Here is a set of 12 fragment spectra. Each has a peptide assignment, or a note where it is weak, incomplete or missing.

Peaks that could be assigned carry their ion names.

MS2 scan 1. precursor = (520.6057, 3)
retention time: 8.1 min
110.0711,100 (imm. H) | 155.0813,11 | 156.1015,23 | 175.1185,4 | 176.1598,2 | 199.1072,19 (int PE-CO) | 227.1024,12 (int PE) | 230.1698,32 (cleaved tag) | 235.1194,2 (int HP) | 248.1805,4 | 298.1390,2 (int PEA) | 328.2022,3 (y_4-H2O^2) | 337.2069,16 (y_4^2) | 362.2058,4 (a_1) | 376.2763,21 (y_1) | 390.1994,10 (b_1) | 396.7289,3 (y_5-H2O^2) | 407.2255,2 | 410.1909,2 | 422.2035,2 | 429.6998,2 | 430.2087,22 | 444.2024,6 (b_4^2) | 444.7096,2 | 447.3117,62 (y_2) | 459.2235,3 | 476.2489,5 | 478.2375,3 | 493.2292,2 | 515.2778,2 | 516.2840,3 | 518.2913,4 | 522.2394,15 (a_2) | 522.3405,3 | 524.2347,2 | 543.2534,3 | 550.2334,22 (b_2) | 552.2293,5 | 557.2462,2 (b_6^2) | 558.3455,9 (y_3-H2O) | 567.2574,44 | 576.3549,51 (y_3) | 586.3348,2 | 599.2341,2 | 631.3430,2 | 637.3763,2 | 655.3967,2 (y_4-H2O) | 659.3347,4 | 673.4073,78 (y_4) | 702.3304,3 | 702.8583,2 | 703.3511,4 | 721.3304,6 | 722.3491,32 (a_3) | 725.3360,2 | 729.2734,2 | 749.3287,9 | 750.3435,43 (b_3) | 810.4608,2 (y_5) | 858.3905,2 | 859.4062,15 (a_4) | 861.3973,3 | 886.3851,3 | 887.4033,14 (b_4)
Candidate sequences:
- [TMT6plex]-C[Carbamidomethyl]C[Carbamidomethyl]K[Lactyl]HPEAK[TMT6plex], likely, 75%

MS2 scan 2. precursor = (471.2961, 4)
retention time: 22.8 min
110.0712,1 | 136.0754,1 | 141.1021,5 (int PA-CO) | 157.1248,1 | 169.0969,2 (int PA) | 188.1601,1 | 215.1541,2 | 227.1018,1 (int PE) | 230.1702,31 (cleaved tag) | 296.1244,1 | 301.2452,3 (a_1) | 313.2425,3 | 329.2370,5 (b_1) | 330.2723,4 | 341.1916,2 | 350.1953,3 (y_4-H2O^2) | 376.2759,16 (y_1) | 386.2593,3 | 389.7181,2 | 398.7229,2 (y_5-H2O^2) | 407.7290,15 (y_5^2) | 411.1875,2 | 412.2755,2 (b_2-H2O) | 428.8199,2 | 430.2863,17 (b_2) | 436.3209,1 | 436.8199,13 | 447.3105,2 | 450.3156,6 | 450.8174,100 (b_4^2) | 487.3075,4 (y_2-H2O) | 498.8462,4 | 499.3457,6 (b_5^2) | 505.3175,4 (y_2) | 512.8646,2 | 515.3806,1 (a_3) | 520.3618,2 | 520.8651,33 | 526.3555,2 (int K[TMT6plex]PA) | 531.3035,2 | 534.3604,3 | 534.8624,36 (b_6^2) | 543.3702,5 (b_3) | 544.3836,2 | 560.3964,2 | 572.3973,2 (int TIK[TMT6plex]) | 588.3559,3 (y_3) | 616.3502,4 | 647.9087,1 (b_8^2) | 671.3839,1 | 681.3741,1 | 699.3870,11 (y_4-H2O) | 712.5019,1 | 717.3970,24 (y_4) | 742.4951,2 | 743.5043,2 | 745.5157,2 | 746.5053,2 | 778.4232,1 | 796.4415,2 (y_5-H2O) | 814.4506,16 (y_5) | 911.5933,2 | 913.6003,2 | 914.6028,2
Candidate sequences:
- [TMT6plex]-VTIK[TMT6plex]PAPET[Dehydrated]EK[TMT6plex], likely, 75%
- [TMT6plex]-VTIK[TMT6plex]PAPETE[Dehydrated]K[TMT6plex], unlikely, 10%

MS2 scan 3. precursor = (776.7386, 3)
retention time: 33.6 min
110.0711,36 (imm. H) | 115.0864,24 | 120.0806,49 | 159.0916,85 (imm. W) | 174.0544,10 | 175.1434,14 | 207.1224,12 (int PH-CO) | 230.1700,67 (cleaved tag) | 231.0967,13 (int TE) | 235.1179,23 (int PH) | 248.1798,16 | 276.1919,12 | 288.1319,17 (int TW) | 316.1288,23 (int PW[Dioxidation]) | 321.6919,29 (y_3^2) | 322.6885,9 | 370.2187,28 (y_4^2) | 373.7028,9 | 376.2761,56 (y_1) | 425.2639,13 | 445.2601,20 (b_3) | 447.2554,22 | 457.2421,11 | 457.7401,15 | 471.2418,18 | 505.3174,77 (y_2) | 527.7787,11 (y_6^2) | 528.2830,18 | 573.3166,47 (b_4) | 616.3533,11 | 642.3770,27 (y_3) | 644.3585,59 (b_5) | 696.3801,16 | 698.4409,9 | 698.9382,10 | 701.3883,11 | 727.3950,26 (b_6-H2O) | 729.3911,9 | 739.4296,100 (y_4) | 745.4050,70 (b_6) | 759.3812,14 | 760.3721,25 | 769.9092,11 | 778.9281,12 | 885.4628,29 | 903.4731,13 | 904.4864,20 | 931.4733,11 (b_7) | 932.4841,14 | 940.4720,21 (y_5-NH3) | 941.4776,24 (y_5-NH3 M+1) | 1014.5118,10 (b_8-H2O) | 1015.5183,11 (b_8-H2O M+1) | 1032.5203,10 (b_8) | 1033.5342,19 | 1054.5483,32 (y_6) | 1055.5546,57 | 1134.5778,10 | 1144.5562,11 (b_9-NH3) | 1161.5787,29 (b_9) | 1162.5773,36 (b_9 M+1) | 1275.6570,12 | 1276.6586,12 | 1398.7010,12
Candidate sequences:
- [TMT6plex]-SGAQATWTELPW[Dioxidation]PHEK[TMT6plex], probable, 90%

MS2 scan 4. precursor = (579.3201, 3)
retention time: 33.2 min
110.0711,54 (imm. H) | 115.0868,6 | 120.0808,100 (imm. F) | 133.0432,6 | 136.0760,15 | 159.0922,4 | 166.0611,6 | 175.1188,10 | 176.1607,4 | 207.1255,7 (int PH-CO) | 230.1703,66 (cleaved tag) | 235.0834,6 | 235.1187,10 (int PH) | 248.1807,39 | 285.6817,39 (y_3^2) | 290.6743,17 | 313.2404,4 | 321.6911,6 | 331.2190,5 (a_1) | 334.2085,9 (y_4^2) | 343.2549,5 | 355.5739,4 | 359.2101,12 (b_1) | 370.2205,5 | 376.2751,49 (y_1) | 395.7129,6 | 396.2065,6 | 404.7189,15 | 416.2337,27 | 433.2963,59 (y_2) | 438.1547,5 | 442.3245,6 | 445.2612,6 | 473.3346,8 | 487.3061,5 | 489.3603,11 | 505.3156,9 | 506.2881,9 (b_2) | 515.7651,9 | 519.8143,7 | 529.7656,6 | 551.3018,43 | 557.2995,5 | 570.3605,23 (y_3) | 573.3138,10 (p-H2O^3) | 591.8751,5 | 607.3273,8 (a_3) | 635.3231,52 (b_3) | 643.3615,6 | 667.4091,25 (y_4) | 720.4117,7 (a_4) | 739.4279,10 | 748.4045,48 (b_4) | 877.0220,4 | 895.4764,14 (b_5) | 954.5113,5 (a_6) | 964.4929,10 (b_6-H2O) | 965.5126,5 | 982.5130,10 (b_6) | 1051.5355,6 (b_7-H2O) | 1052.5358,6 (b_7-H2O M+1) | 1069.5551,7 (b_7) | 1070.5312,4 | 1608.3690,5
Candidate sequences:
- [TMT6plex]-EFQ[Deamidated]LFSSPHGK[TMT6plex], confident, 99%

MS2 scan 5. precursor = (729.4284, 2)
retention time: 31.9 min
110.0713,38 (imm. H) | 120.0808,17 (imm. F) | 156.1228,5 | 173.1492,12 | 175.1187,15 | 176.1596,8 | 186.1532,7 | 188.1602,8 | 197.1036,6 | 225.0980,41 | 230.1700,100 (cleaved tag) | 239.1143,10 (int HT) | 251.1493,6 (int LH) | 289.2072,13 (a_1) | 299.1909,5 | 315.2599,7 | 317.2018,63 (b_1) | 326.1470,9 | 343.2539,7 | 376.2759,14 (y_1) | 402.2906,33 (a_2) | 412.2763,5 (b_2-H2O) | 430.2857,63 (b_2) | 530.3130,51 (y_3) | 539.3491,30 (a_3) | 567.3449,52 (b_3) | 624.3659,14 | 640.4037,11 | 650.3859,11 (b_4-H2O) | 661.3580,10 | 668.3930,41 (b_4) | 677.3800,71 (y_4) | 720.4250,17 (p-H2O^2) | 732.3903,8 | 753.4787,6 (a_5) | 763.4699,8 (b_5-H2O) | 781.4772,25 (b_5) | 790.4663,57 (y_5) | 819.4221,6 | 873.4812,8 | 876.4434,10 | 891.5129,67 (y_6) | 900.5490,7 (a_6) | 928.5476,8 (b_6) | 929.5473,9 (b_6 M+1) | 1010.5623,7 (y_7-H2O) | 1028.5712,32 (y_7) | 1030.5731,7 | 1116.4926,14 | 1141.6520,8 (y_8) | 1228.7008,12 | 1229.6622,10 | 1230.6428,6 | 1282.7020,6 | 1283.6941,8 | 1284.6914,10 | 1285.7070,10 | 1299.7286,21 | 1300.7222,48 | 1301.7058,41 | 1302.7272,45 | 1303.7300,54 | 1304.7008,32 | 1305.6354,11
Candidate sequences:
- [TMT6plex]-SLHTLFGD[Dehydrated]K[TMT6plex], probable, 90%

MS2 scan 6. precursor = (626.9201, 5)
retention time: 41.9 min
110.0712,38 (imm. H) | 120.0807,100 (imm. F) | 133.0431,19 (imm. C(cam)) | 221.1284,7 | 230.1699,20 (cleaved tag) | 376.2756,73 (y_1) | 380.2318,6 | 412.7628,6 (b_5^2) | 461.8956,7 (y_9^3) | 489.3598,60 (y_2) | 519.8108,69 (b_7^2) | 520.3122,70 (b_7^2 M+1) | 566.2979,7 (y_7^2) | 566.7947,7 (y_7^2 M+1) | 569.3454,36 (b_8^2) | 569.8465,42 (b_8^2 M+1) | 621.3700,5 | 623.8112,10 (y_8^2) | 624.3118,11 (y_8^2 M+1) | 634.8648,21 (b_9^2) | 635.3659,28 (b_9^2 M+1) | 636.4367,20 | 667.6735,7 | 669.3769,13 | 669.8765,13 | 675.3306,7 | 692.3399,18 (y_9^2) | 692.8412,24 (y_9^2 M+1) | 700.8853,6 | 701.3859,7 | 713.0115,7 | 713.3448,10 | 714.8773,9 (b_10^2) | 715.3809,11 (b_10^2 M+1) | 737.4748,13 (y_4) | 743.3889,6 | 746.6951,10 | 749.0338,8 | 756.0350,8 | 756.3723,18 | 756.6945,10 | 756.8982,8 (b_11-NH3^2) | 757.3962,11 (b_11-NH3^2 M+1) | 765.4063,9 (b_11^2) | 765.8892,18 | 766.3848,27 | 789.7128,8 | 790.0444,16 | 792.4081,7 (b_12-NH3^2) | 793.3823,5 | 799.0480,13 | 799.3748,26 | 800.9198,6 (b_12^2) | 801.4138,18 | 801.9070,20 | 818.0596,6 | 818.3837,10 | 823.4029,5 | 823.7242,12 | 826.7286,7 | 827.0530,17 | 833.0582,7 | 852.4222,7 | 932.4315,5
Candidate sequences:
- [TMT6plex]-LVRPEVDVMC[Carbamidomethyl]TAFHDNEETFLK[TMT6plex] with a sodium ion in place of a proton (+21.982 Da) (unlocalised), probable, 90%

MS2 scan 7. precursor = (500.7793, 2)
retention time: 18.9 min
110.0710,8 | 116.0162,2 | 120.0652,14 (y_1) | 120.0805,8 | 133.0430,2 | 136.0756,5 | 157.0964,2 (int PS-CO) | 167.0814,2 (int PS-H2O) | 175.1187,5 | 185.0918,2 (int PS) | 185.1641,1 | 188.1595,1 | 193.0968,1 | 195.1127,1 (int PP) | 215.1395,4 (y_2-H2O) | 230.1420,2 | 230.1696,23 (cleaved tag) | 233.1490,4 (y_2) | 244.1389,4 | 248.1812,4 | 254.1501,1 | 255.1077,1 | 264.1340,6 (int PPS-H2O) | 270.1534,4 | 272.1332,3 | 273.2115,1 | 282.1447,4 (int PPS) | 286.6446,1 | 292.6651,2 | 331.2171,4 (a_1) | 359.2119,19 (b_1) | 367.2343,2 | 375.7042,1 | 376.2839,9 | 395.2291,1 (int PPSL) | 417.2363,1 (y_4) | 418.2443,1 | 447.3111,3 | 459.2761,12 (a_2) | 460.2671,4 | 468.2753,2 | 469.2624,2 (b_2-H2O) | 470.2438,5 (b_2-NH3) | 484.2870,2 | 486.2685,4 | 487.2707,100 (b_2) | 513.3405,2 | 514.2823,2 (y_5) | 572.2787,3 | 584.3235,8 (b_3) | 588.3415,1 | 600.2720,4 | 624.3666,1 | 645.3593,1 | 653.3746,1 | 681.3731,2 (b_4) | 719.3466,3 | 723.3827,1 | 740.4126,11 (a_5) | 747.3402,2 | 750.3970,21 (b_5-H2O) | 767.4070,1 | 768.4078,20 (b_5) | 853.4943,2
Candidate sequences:
- [TMT6plex]-EQPPSLT, confident, 98%

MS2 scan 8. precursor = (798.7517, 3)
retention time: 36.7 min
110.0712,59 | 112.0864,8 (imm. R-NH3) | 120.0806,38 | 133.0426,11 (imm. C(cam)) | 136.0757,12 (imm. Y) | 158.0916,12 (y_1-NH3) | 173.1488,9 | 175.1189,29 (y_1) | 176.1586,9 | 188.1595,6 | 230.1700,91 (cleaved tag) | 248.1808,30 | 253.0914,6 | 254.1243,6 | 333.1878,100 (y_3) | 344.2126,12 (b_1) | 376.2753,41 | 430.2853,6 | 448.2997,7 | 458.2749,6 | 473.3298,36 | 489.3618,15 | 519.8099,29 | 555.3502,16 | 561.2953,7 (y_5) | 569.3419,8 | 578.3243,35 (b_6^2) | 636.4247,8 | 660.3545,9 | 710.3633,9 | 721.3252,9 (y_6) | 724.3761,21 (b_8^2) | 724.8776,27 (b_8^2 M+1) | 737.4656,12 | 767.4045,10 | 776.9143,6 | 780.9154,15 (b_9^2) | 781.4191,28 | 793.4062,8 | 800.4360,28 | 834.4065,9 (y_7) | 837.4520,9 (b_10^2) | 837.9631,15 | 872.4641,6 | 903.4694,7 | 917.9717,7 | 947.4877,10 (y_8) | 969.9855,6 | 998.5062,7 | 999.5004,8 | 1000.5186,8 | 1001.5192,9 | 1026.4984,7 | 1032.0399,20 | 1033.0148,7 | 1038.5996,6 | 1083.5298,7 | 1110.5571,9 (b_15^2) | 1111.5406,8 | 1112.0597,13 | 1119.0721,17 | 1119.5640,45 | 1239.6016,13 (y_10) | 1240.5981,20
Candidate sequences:
- [TMT6plex]-NLN[Ammonia-loss]EK[TMT6plex]DYELLC[Carbamidomethyl]LDGTR, likely, 70%

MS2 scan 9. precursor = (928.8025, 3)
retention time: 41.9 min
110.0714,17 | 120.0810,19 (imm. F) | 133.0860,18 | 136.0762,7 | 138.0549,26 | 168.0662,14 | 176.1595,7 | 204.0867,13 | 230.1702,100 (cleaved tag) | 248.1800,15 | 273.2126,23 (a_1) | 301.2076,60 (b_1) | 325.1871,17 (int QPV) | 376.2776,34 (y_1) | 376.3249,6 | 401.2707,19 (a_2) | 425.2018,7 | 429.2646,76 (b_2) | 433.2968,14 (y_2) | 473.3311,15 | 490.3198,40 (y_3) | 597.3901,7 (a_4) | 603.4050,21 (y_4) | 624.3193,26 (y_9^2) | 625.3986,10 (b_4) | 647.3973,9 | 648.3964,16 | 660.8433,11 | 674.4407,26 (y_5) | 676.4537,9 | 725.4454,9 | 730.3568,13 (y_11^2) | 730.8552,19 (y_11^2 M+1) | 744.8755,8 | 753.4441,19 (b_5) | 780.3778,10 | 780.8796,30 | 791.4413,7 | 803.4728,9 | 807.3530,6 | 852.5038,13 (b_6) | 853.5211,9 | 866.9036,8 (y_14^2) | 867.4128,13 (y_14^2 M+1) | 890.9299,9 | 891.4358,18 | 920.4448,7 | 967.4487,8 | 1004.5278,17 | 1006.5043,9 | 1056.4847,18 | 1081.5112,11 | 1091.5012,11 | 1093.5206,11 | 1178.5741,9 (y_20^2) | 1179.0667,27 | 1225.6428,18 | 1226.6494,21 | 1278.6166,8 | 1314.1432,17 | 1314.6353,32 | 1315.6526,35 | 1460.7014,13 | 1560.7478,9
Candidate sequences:
- [TMT6plex]-AQPVQVAEGSEPDSFWEALGGK[TMT6plex] + an aluminium ion in place of three protons (+23.958 Da) (site open), probable, 90%

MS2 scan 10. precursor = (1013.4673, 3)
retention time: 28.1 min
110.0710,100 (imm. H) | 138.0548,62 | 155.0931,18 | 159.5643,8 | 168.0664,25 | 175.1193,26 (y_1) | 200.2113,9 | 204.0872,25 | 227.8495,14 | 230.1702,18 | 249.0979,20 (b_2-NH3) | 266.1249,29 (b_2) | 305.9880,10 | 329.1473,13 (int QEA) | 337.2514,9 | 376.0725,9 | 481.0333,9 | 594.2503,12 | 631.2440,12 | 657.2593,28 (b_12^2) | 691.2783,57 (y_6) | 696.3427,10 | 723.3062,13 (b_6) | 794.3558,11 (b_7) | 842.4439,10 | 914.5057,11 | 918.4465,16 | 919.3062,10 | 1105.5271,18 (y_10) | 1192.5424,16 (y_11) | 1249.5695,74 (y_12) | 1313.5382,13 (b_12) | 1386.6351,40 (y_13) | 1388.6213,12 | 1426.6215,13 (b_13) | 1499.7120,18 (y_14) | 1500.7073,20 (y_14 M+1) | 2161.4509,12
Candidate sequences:
- HQEAQEAC[Carbamidomethyl]SSQGLILHGSGMLLPC[Carbamidomethyl]GSDR, probable, 90%

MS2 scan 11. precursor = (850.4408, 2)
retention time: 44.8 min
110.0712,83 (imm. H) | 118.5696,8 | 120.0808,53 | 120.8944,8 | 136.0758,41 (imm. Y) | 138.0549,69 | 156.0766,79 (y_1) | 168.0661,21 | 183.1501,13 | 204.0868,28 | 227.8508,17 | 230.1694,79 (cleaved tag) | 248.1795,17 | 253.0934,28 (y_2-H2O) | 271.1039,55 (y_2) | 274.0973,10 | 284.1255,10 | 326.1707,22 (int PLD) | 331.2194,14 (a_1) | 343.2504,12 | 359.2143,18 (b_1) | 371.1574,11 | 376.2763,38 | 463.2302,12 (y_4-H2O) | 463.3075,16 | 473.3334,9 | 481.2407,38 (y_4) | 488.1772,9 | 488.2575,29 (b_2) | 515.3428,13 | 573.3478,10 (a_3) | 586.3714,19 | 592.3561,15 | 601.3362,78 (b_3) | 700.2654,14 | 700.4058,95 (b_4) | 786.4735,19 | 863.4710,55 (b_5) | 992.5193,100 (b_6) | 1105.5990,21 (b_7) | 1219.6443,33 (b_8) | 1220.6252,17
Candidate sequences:
- [TMT6plex]-EELVYELNPLDH, confident, 99%

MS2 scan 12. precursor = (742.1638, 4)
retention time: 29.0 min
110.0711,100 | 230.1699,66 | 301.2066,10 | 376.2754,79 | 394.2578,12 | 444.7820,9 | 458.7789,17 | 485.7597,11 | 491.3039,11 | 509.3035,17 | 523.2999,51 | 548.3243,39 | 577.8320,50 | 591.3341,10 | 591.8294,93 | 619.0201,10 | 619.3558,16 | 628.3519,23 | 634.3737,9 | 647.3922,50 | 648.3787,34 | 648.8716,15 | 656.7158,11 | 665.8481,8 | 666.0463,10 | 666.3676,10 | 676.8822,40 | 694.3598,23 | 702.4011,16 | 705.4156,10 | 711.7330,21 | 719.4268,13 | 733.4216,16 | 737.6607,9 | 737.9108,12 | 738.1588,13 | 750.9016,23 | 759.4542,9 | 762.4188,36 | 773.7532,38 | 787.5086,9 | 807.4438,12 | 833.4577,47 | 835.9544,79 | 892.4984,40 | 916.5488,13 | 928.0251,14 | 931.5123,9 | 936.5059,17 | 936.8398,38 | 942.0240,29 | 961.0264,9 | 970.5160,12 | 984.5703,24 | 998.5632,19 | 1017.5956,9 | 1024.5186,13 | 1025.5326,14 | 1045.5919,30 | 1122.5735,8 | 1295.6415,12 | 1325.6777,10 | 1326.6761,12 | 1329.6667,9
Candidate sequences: unknown

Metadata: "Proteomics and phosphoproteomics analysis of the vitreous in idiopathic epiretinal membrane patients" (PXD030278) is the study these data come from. Biological source: Homo sapiens. Digest: trypsin. MS/MS on Orbitrap Exploris 480, fragmentation by HCD.